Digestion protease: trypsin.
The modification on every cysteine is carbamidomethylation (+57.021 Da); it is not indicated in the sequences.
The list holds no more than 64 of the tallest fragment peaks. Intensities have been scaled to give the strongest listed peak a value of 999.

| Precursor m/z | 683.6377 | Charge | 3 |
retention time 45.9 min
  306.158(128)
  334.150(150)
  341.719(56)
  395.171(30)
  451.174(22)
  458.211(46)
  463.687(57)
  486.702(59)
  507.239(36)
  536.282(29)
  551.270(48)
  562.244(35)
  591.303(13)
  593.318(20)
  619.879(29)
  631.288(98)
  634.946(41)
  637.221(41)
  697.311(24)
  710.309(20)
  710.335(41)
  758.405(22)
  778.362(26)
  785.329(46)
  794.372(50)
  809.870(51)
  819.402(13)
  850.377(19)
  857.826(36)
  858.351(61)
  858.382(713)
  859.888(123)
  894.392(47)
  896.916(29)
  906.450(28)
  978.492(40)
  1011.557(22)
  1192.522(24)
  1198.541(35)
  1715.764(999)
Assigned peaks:
- 306.158: a(2)
- 334.150: b(2)
- 458.211: y(8)^2
- 631.288: b(5)
- 778.362: y(7)
- 809.870: y(15)^2
- 858.382: y(16)^2
- 894.392: b(16)^2
- 1198.541: y(11)
- 1715.764: y(16)
Possible identities: {"FWPAEGYEPGHGQPSFDK": "90%"}
Modifications: none
Theoretical neutral mass: 2047.9064 Da
Backbone bonds with an ion: 7 of 17